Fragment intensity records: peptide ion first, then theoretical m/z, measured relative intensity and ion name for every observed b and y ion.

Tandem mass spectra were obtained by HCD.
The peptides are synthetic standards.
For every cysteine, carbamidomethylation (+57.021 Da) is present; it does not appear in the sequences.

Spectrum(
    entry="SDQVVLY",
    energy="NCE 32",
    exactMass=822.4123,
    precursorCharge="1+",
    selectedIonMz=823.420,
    mz=[182.08, 203.07, 295.17, 331.12, 430.19, 529.26, 642.35],
    h=[2, 11, 5, 100, 85, 21, 3],
    assignment=["y1", "b2", "y2", "b3", "b4", "b5", "b6"]
)

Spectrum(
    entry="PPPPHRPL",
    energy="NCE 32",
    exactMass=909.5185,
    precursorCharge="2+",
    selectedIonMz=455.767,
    mz=[195.11, 229.15, 261.66, 310.19, 341.69, 358.71, 385.26, 407.24, 522.31, 619.37, 716.42, 813.47],
    h=[18, 4, 8, 45, 1, 89, 3, 62, 13, 64, 100, 28],
    assignment=["b2", "y2", "y4++", "y5++", "b6++", "y6++", "y3", "y7++", "y4", "y5", "y6", "y7"]
)

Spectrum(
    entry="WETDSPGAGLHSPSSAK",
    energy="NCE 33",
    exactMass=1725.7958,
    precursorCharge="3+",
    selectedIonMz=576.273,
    mz=[147.11, 218.15, 305.18, 316.13, 357.18, 417.18, 442.24, 477.75, 489.27, 506.26, 554.79, 576.30, 598.31, 655.82, 706.34, 713.36, 770.87, 826.44, 883.46, 954.50, 1011.52, 1108.57, 1195.61, 1310.63],
    h=[18, 8, 7, 21, 11, 2, 5, 8, 38, 14, 100, 49, 42, 11, 18, 33, 6, 7, 25, 7, 14, 20, 4, 2],
    assignment=["y1", "y2", "y3", "b2", "y7++", "b3", "y9++", "y10++", "y5", "y11++", "y12++", "y6", "y13++", "y14++", "y15++", "y7", "y16++", "y8", "y9", "y10", "y11", "y12", "y13", "y14"]
)

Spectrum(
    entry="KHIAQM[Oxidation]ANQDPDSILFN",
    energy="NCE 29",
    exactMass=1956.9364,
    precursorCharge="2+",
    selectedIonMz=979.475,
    mz=[133.06, 266.16, 280.13, 379.25, 393.21, 450.28, 506.30, 577.27, 578.34, 625.80, 683.31, 725.38, 726.83, 783.37, 796.41, 805.41, 839.91, 910.46, 913.45, 1038.51, 1153.54, 1365.62, 1452.65],
    h=[14, 9, 48, 13, 18, 10, 3, 31, 10, 4, 29, 10, 86, 84, 11, 27, 100, 13, 39, 15, 74, 4, 3],
    assignment=["y1", "b2", "y2", "b3", "y3", "b4", "y4", "b10++", "b5", "b11++", "b12++", "b6", "b13++", "b14++", "b7", "y7", "b15++", "b8", "b16++", "b9", "b10", "b12", "b13"]
)

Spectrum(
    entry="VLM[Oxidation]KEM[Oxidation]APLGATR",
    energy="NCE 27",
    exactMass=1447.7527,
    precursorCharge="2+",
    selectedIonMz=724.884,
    mz=[213.16, 360.20, 488.29, 545.29, 587.30, 614.36, 617.33, 618.81, 675.35, 685.40, 832.43, 835.41, 961.48, 1089.57, 1236.61],
    h=[10, 20, 10, 30, 20, 50, 20, 100, 30, 20, 40, 20, 60, 30, 10],
    assignment=["b2", "b3", "b4", "y10++", "b11++", "y6", "b5", "y11++", "y12++", "y7", "y8", "b7", "y9", "y10", "y11"]
)

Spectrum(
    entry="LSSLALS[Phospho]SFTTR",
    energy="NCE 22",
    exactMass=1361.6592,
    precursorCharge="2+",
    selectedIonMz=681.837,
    mz=[175.12, 201.12, 276.17, 288.16, 377.21, 401.24, 472.28, 481.72, 524.28, 538.26, 581.78, 585.36, 611.31, 625.29, 778.31, 891.40, 962.43, 1075.52, 1162.55, 1249.58],
    h=[13, 27, 12, 15, 27, 18, 46, 7, 13, 17, 64, 25, 21, 26, 85, 69, 100, 18, 27, 10],
    assignment=["y1", "b2", "y2", "b3", "y3", "b4", "b5", "y8++", "y4", "y9++", "y10++", "b6", "y5", "y11++", "y6", "y7", "y8", "y9", "y10", "y11"]
)

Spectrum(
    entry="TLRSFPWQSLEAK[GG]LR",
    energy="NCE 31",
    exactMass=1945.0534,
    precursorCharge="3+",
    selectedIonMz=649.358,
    mz=[175.12, 215.14, 288.20, 303.17, 351.70, 371.24, 422.26, 444.74, 458.27, 465.77, 508.77, 530.34, 552.29, 601.38, 605.34, 671.37, 702.39, 730.42, 843.50, 866.47, 888.47, 930.54, 1016.53, 1058.60, 1103.56, 1244.67],
    h=[8, 5, 9, 4, 34, 3, 5, 22, 3, 3, 21, 14, 17, 53, 65, 5, 5, 95, 32, 4, 54, 100, 17, 22, 14, 3],
    assignment=["y1", "b2", "y2", "b5++", "b6++", "b3", "y6++", "b7++", "b4", "y7++", "b8++", "y3", "b9++", "y4", "b5", "y10++", "b6", "y5", "y6", "y13++", "b7", "y7", "b8", "y8", "b9", "y9"]
)

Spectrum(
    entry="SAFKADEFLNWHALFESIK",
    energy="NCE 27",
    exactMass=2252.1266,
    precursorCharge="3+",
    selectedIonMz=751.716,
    mz=[147.11, 159.08, 260.20, 306.14, 347.23, 434.24, 472.76, 476.27, 505.28, 562.27, 565.80, 620.30, 622.82, 623.34, 655.31, 679.37, 723.84, 736.42, 749.35, 752.90, 759.36, 807.46, 815.90, 817.42, 874.94, 889.44, 896.41, 910.45, 944.52, 953.96, 974.50, 997.48, 1009.50, 1048.04, 1054.02, 1123.54, 1130.60, 1244.64, 1309.62],
    h=[31, 12, 7, 11, 23, 8, 34, 8, 18, 3, 20, 11, 22, 32, 2, 12, 41, 31, 16, 39, 30, 72, 11, 19, 33, 9, 17, 100, 51, 19, 34, 19, 16, 15, 9, 25, 14, 9, 11],
    assignment=["y1", "b2", "y2", "b3", "y3", "b4", "y8++", "y4", "b5", "b10++", "y9++", "b6", "y10++", "y5", "b11++", "y11++", "b12++", "y6", "b7", "y12++", "b13++", "y7", "b14++", "y13++", "y14++", "b15++", "b8", "y15++", "y8", "b16++", "y16++", "b17++", "b9", "y17++", "b18++", "b10", "y9", "y10", "b11"]
)

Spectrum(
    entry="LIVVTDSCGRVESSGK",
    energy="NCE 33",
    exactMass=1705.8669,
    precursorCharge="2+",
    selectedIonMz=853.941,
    mz=[147.11, 204.13, 227.18, 291.17, 326.24, 378.20, 425.31, 490.23, 507.24, 533.75, 641.79, 691.32, 740.86, 797.40, 819.43, 979.46, 1066.49, 1181.52, 1282.57, 1329.68, 1381.64, 1416.72, 1480.71, 1503.75],
    h=[10, 10, 100, 7, 69, 21, 8, 3, 9, 13, 24, 48, 67, 18, 9, 9, 40, 31, 87, 9, 52, 4, 38, 5],
    assignment=["y1", "y2", "b2", "y3", "b3", "y4", "b4", "y9++", "y5", "y10++", "y12++", "y13++", "y14++", "y15++", "y8", "y9", "y10", "y11", "y12", "b12", "y13", "b13", "y14", "b14"]
)